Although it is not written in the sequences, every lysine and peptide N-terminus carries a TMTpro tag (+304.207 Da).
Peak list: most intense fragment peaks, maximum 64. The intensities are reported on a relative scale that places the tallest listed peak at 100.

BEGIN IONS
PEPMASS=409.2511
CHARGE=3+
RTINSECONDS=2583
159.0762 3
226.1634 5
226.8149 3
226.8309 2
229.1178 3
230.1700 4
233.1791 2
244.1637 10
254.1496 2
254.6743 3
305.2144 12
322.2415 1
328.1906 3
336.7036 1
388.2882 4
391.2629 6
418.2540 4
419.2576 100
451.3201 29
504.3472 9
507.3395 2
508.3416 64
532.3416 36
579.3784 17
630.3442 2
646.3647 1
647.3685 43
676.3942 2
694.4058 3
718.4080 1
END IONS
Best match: VEGGAGK
Assignment confidence: likely
Precursor neutral mass: 1224.731 Da
Annotated peaks:
mz,ion
451.3201,y1
226.1634,y1^2
508.3416,y2
254.6743,y2^2
579.3784,y3
647.3685,b4
718.4080,b5
676.3942,y5-NH3
305.2144,intact tag

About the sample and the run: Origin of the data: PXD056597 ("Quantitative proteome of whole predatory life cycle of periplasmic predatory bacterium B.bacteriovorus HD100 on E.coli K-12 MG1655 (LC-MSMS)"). Organism: Bdellovibrio bacteriovorus HD100. Digestion of the proteins employed trypsin. Analysis was carried out on Orbitrap Fusion Lumos.